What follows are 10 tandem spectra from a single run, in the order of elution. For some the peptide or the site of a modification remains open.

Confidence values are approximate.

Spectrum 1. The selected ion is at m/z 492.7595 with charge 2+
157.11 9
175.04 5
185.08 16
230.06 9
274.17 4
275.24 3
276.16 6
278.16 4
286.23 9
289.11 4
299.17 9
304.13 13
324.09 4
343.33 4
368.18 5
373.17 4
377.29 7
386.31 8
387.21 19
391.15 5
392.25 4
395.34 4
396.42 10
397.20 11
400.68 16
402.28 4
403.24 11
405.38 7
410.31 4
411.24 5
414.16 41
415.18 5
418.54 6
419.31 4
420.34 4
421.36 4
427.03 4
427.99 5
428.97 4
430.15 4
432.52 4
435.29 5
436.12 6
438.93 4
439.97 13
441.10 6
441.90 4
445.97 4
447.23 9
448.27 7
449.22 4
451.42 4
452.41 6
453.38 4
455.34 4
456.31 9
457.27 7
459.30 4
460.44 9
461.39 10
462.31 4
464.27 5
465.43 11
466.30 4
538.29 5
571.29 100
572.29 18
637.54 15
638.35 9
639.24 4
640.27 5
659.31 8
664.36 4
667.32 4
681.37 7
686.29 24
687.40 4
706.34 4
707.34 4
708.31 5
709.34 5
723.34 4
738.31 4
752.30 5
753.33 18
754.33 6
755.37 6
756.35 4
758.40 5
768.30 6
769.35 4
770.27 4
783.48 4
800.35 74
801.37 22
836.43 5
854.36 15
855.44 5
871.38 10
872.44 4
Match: LANDPAVER
Assignment confidence: confident
Competing matches: none
Precursor mass error: +0.9 ppm
Intensity explained: 48%
Backbone bonds with an ion: 7 of 8
Specificity: one end was not made by the enzyme
What each peak is: 175.04 [y1+]; 304.13 [y2+]; 403.24 [y3+]; 571.29 [y5+]; 686.29 [y6+]; 800.35 [y7+]; 400.68 [y7++]; 871.38 [y8+]; 185.08 [b2+]; 299.17 [b3+]; 414.16 [b4+]; 681.37 [b7+]; 854.36 [y8-NH3+]; 397.20 [b4-NH3+]; 664.36 [b7-NH3+]; 157.11 [a2+ or y1-H2O+]; 415.18 [b4+ isotope]; 572.29 [y5+ isotope]; 687.40 [y6+ isotope]; 801.37 [y7+ isotope]; 855.44 [y8-NH3+ isotope]; 872.44 [y8+ isotope]

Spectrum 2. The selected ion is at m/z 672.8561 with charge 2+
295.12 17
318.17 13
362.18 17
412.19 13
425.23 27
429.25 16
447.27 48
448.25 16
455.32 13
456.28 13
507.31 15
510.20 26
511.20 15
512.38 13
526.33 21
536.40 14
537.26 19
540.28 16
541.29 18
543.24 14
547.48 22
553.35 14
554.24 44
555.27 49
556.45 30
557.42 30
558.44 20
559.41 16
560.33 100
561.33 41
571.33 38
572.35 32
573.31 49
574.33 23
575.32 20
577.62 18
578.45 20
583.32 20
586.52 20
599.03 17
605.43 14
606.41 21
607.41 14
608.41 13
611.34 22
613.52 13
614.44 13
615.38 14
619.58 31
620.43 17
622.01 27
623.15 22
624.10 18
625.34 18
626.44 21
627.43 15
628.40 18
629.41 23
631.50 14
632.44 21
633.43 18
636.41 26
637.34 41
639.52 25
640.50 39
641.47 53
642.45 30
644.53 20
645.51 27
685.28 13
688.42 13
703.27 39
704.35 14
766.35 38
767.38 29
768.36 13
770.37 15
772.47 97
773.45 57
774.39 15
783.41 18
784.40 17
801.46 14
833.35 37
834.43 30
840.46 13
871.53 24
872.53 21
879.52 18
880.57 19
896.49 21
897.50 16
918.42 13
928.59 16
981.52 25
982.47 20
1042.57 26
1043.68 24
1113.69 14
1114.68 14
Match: DNAGNVLVIENGK via the M+2 peak
Assignment confidence: probable
Competing matches: DN[+0.9840]AGNVLVIENGK via the M+1 peak, unlikely
Intensity explained: 23%
Backbone bonds with an ion: 7 of 12
What each peak is (first sequence): 318.17 [y3+]; 447.27 [y4+]; 560.33 [y5+]; 772.47 [y7+]; 871.53 [y8+]; 1042.57 [y10+]; 1113.69 [y11+]; 571.33 [b6+]; 783.41 [b8+]; 896.49 [b9+]; 455.32 [b5-NH3+]; 553.35 [b6-H2O+]; 879.52 [b9-NH3+]; 448.25 [y4+ isotope]; 561.33 [y5+ isotope]; 773.45 [y7+ isotope]

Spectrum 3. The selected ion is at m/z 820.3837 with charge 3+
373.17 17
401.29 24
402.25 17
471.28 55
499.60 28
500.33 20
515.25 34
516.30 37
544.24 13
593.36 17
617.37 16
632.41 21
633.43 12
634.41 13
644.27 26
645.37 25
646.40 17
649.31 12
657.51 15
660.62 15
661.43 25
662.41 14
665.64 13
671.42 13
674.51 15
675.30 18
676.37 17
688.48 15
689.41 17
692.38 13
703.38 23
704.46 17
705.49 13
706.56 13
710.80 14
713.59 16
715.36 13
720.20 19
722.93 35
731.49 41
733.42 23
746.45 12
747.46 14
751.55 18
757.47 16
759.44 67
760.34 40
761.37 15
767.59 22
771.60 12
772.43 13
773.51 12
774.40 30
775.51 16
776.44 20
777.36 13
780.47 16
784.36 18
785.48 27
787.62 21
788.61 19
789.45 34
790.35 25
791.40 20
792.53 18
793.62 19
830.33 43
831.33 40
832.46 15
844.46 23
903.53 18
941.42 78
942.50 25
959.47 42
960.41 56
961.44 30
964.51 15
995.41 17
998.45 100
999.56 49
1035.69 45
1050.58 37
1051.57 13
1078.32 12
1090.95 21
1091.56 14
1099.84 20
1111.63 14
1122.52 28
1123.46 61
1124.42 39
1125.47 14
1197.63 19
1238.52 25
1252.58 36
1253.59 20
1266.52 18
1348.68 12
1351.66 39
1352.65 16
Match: NFQN[+0.9840]GKDQNDWIGPPNNN[+0.9840]GVTK
Assignment confidence: unlikely
Competing matches: NFQNGKDQN[+0.9840]DWIGPPNNN[+0.9840]GVTK, unlikely; NFQN[+0.9840]GKDQNDWIGPPN[+0.9840]NNGVTK, unlikely; NFQNGKDQ[+0.9840]NDWIGPPNNN[+0.9840]GVTK, unlikely
What each peak is (first sequence): 747.46 [y7+]; 844.46 [y8+]; 941.42 [y9+]; 471.28 [y9++]; 998.45 [y10+]; 1111.63 [y11+]; 649.31 [y12++]; 1035.69 [y19++]; 1099.84 [y20++]; 1348.68 [b11+]; 731.49 [b12++]; 373.17 [b3-NH3+]; 544.24 [b5-H2O+]; 942.50 [y9+ isotope]; 999.56 [y10+ isotope]

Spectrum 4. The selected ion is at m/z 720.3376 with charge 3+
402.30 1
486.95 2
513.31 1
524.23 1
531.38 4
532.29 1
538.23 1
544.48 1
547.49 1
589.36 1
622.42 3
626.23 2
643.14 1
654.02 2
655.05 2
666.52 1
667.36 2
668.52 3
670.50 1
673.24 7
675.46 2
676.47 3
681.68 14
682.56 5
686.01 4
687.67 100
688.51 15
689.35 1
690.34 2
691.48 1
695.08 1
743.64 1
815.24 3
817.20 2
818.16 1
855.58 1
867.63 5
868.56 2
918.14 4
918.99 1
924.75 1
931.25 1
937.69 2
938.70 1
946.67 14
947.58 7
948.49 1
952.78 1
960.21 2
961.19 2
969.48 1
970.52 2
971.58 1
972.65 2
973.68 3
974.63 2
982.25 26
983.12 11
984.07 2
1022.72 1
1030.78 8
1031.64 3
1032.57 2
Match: VPAGTTYYVVNPDNDENLR with a sodium ion in place of a proton (+21.982 Da) (unlocalised)
Assignment confidence: probable
Competing matches: none
What each peak is: 531.38 [y4+]; 867.63 [y14++]; 918.14 [y15++]; 946.67 [y16++]; 982.25 [y17++]; 1030.78 [y18++]; 532.29 [y4+ isotope]

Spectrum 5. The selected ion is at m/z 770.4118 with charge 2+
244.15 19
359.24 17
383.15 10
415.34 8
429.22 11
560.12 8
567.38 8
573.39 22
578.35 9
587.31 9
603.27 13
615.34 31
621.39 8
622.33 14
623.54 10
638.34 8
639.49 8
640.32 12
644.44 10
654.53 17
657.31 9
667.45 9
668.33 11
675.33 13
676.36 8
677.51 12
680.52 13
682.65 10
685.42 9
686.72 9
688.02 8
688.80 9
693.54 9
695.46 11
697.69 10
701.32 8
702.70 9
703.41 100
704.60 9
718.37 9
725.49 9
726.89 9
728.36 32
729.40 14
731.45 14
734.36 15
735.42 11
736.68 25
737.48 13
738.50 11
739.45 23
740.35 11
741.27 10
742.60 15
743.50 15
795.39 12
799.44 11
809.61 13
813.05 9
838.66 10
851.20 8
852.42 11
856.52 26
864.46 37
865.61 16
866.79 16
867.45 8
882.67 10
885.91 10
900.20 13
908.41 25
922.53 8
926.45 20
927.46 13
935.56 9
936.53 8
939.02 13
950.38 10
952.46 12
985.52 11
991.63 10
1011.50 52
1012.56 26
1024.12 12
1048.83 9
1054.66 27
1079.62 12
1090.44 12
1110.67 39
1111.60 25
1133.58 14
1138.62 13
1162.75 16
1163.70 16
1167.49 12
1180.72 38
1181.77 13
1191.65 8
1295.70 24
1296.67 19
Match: IDTVVFYQITDPK via the M+1 peak
Assignment confidence: confident
Competing matches: none
Intensity explained: 26%
Backbone bonds with an ion: 7 of 12
What each peak is: 244.15 [y2+]; 359.24 [y3+]; 573.39 [y5+]; 864.46 [y7+]; 1011.50 [y8+]; 1110.67 [y9+]; 429.22 [b4+]; 675.33 [b6+]; 1079.62 [b9+]; 1180.72 [b10+]; 1295.70 [b11+]; 1191.65 [y10-H2O+]; 865.61 [y7+ isotope]; 1012.56 [y8+ isotope]; 1111.60 [y9+ isotope]; 1181.77 [b10+ isotope]; 1296.67 [b11+ isotope]

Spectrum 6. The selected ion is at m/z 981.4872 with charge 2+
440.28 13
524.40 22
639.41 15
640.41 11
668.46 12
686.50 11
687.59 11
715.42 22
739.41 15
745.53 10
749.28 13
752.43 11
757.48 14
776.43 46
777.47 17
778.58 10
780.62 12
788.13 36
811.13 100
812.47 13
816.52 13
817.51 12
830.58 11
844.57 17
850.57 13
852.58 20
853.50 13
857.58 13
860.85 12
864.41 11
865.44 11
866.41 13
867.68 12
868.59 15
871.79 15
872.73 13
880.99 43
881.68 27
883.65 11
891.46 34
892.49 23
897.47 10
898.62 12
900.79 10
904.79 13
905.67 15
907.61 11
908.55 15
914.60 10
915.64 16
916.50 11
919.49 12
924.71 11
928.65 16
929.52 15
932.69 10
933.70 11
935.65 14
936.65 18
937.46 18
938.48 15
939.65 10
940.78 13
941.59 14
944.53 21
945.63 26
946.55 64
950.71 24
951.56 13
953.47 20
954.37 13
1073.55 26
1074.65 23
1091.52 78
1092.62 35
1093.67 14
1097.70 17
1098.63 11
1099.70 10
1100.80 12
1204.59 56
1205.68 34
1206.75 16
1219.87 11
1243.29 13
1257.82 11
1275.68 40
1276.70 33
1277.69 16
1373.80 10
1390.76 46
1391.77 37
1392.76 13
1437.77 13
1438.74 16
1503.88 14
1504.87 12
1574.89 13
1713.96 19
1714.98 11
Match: SLGEALDALEADHDYLTK via the M+1 peak
Assignment confidence: probable
Competing matches: none
Intensity explained: 43%
Backbone bonds with an ion: 13 of 17
What each peak is: 524.40 [y4+]; 639.41 [y5+]; 776.43 [y6+]; 891.46 [y7+]; 1091.52 [y9+]; 1204.59 [y10+]; 1275.68 [y11+]; 1390.76 [y12+]; 1503.88 [y13+]; 752.43 [y13++]; 1574.89 [y14+]; 788.13 [y14++]; 880.99 [y16++]; 937.46 [y17++]; 686.50 [b7+]; 757.48 [b8+]; 1437.77 [b14+]; 1713.96 [b16+]; 944.53 [y8-H2O+]; 1073.55 [y9-H2O+]; 440.28 [b5-H2O+]; 739.41 [b8-H2O+]; 852.58 [y15++ or b9-H2O+]; 777.47 [y6+ isotope]; 892.49 [y7+ isotope]; 1092.62 [y9+ isotope]; 1205.68 [y10+ isotope]; 1276.70 [y11+ isotope]; 1391.77 [y12+ isotope]; 1504.87 [y13+ isotope]; 1714.98 [b16+ isotope]

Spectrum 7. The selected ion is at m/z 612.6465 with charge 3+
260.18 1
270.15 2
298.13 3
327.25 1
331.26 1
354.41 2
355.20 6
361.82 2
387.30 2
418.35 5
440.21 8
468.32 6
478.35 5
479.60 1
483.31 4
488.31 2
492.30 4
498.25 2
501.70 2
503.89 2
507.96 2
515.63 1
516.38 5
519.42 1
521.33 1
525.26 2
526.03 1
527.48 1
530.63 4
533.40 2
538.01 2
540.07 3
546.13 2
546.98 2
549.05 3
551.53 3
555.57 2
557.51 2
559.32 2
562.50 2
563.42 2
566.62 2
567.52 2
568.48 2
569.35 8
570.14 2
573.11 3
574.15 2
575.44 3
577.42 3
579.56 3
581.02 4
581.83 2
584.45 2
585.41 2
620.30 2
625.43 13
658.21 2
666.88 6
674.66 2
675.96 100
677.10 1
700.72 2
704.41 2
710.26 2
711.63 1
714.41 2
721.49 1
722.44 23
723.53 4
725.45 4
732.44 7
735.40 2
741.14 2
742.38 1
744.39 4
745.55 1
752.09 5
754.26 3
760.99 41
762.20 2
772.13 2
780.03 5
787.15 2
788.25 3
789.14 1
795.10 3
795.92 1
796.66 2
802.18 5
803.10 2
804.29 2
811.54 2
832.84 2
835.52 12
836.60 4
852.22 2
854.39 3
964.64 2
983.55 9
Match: EWGLTREELDQ[+0.9840]FALK
Assignment confidence: confident
Competing matches: none
Precursor mass error: +4.1 ppm
Intensity explained: 55%
Backbone bonds with an ion: 7 of 14
What each peak is: 478.35 [y4+]; 722.44 [y6+]; 835.52 [y7+]; 418.35 [y7++]; 625.43 [y10++]; 675.96 [y11++]; 732.44 [y12++]; 760.99 [y13++]; 298.13 [b2-H2O+]; 355.20 [b3-H2O+]; 569.35 [b5-H2O+]; 725.45 [b6-H2O+]; 983.55 [b8-H2O+]; 723.53 [y6+ isotope]; 836.60 [y7+ isotope]

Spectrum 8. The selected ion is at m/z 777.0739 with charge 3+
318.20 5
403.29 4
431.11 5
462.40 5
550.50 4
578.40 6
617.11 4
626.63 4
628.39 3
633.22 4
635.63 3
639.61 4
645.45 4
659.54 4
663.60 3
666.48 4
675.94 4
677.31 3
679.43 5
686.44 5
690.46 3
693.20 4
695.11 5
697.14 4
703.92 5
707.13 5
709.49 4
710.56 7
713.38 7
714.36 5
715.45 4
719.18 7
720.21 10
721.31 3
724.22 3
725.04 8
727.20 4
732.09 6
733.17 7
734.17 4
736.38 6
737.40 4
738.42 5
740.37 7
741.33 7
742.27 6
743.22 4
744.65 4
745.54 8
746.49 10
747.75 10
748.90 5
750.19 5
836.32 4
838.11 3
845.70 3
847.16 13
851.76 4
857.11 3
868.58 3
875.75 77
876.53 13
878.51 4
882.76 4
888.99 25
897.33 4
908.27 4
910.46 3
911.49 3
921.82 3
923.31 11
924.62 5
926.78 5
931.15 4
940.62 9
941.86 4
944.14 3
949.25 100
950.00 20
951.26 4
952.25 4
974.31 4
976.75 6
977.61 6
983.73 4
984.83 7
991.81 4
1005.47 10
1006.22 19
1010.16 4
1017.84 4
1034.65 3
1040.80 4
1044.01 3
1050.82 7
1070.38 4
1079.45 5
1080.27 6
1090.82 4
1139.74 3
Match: no confident match

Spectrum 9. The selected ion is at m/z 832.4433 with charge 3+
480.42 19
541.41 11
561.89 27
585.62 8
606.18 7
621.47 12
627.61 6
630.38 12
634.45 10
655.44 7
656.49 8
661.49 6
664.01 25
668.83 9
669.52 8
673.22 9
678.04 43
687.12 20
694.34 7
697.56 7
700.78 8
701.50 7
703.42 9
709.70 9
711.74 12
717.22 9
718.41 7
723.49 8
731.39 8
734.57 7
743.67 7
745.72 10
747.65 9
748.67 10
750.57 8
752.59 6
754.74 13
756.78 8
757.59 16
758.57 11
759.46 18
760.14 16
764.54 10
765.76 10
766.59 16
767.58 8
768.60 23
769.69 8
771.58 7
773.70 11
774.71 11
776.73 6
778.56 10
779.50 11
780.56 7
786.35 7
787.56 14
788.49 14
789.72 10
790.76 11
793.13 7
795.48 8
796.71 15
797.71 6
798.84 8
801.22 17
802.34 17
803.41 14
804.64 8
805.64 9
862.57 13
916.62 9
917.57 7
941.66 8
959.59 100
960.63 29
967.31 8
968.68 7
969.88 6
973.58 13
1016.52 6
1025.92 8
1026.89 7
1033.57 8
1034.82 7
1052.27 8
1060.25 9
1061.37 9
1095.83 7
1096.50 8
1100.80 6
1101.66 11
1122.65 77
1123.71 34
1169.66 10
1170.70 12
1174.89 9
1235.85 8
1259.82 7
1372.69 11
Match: KLEGIDFLGQGTIYPDIIESGTK via the M+1 peak
Assignment confidence: confident
Competing matches: none
Intensity explained: 40%
Backbone bonds with an ion: 13 of 22
What each peak is: 634.45 [y6+]; 862.57 [y8+]; 959.59 [y9+]; 1122.65 [y10+]; 561.89 [y10++]; 668.83 [y12++]; 697.56 [y13++]; 541.41 [b5+]; 656.49 [b6+]; 916.62 [b8+]; 973.58 [b9+]; 1101.66 [b10+]; 1259.82 [b12+]; 630.38 [b12++]; 687.12 [b13++]; 768.60 [b14++]; 1052.27 [b19++]; 1095.83 [b20++]; 941.66 [y9-H2O+]; 678.04 [b13-H2O++]; 1174.89 [b22++ or y22-H2O++]; 960.63 [y9+ isotope]; 1123.71 [y10+ isotope]

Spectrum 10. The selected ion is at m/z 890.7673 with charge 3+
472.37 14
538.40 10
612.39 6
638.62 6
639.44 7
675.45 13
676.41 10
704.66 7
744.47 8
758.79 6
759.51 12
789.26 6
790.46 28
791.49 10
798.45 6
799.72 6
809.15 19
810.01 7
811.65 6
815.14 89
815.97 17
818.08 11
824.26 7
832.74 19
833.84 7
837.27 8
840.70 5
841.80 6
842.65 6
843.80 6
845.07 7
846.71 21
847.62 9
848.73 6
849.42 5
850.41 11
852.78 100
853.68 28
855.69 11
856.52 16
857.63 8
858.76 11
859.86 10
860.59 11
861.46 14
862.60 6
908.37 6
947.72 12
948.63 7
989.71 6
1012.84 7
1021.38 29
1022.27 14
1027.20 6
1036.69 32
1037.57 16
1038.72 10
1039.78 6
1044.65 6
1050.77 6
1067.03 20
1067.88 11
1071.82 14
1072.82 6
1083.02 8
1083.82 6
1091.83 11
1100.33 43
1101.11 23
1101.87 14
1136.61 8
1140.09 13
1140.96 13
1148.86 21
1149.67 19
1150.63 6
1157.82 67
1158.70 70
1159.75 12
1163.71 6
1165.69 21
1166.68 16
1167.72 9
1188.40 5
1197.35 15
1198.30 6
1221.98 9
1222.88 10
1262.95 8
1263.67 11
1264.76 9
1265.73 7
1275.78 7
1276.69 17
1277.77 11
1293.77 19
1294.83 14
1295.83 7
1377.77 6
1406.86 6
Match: DLKN[+0.9840]GTFTEEQIQEFVDHFIMK
Assignment confidence: likely
Competing matches: none
What each peak is: 538.40 [y4+]; 675.45 [y5+]; 790.46 [y6+]; 1036.69 [y8+]; 1165.69 [y9+]; 1293.77 [y10+]; 1406.86 [y11+]; 832.74 [y13++]; 947.72 [y15++]; 1021.38 [y16++]; 1071.82 [y17++]; 1100.33 [y18++]; 1157.82 [y19++]; 1221.98 [y20++]; 815.14 [y20+++]; 852.78 [y21+++]; 472.37 [b4+]; 1136.61 [b10+]; 1377.77 [b12+]; 818.08 [b14++]; 1067.03 [b18++]; 1197.35 [b20++]; 1275.78 [y10-H2O+]; 1276.69 [y10-NH3+]; 612.39 [b6-H2O+]; 860.59 [b8-H2O+]; 861.46 [b8-NH3+]; 791.49 [y6+ isotope]; 862.60 [b8-NH3+ isotope]; 1037.57 [y8+ isotope]; 1166.68 [y9+ isotope]; 1277.77 [y10-NH3+ isotope]; 1294.83 [y10+ isotope]

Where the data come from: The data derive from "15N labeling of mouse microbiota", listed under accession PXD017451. Conditions of this sample: organism: Mus musculus gut microbiota; material: stool; treatment: 15N-labelled diet; mixture: labelled sample plus unlabelled day 0 reference. The proteins were cleaved with trypsin. MS2 spectra: CID, acquired on LTQ Orbitrap Elite. Fragment m/z values are accurate only to about 0.5.